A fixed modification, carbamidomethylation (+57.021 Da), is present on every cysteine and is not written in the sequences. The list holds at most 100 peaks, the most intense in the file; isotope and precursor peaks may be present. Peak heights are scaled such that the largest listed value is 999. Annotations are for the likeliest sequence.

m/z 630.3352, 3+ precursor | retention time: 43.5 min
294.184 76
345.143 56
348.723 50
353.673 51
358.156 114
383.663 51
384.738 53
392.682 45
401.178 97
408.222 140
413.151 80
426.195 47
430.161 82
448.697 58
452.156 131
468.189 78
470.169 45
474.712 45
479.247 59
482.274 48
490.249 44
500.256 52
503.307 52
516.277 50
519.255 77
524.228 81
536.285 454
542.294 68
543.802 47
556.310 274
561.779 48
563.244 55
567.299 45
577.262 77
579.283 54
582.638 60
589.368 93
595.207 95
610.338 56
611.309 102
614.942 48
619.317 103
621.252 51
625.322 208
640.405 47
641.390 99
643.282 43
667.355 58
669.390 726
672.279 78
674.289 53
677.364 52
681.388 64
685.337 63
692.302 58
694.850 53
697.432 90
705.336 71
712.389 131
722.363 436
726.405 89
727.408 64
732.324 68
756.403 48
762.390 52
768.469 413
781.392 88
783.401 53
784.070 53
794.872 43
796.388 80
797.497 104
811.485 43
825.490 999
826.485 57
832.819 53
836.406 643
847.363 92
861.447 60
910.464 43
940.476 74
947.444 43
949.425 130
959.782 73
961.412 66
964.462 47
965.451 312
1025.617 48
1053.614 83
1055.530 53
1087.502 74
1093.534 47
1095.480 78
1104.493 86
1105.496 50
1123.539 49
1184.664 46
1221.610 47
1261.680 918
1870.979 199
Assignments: 294.184 = y2 | 384.738 = b8(2+) | 408.222 = y3 | 474.712 = y8-NH3(2+) | 519.255 = y5-NH3 | 536.285 = y5 | 556.310 = b6 | 667.355 = y12(2+) | 669.390 = b7 | 677.364 = b13(2+) | 705.336 = y6-NH3 | 722.363 = y6 | 768.469 = b8 | 825.490 = b9 | 836.406 = y7 | 947.444 = y8-H2O | 965.451 = y8 | 1053.614 = b11 | 1104.493 = y10-NH3 | 1105.496 = y10-NH3 isotope
Leading candidate: GADKIALVGVENWGANFK (99%)
PTMs: none; Molecular formula: C86H133N23O25; Intensity explained: 44%; Backbone bonds with an ion: 10 of 17; Residues the ladder does not order: G1-A6, G14-A15, F17-K18

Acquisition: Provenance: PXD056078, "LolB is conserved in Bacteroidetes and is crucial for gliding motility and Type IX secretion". Source species: Flavobacterium johnsoniae. The digestion used trypsin. What were the spectra measured on? timsTOF Pro.